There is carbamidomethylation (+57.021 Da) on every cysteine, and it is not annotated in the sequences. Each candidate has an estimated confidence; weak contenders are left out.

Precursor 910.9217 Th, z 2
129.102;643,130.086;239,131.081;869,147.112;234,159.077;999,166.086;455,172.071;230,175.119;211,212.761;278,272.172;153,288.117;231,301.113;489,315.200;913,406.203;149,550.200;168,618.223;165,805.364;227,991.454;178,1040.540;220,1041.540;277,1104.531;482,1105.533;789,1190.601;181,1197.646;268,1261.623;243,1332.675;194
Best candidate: SAESDAGVLWM[+15.9949]LDDPAK
Est. probability: 90%
Alternatives: none
Modified residues: oxidation on M11 | Calculated mass: 1819.8298 Da | Bonds covered: 8 of 16 | Source protein: Tryptophan--tRNA ligase (trpS, A0AAJ5VDB3) | Residues: 201-217
Ion assignments: 159.077 is b(2); 315.200 is y(3); 131.081 is a(2); 129.102 is y(1)-H2O; 1104.531 is y(9); 1041.540 is y(9)-CH4SO 13C; 130.086 is y(1)-NH3; 147.112 is y(1); 288.117 is b(3); 805.364 is y(7); 1040.540 is y(9)-CH4SO; 991.454 is y(8); 618.223 is b(7)

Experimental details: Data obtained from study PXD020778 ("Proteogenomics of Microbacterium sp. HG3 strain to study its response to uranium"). The biological source of the sample is Microbacterium sp. Sample details: strain: HG3. Protease used: trypsin. Measurements were performed with Q Exactive HF as the instrument.